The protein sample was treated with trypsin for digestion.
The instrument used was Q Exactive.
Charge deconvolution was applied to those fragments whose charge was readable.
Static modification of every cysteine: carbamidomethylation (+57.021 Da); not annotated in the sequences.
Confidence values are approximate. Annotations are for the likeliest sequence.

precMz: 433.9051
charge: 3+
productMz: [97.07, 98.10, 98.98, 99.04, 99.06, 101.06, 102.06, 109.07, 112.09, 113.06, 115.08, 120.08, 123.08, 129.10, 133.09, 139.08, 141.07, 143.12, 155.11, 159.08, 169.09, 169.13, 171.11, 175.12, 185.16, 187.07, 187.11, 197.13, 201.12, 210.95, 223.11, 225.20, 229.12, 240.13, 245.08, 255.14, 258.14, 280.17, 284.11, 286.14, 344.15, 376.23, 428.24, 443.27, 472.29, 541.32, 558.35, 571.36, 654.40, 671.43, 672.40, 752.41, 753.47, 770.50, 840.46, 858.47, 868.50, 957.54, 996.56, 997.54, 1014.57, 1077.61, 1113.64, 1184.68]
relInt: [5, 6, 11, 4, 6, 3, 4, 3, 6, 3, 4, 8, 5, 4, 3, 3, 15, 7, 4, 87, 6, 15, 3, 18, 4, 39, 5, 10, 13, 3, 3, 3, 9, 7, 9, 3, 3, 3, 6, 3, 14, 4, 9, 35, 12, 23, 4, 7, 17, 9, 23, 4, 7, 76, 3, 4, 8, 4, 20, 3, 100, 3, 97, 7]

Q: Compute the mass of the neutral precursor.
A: Neutral mass = 3 × (m/z − 1.00728) = 1298.693 Da.

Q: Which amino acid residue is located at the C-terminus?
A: Arginine [R].

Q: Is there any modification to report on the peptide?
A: No, there is none to report.

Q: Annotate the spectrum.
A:
102.06,imm E
112.09,imm R-NH3
143.12,internal AV-CO
159.08,a2
171.11,internal AV
175.12,y1
187.07,b2
201.12,internal VE-CO
229.12,internal VE
245.08,internal ED
258.14,a3
286.14,b3
344.15,internal VED
443.27,y7²⁺
541.32,y4-NH3
558.35,y4
654.40,y5-NH3
671.43,y5
753.47,y6-NH3
770.50,y6
868.50,y7-NH3
996.56,y8-H2O
997.54,y8-NH3
1014.57,y8
1113.64,y9
1184.68,y10

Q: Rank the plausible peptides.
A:
- DAVEDVILNRR, probability 0.99

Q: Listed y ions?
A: y1, y4, y5, y6, y7, y8, y9 and y10.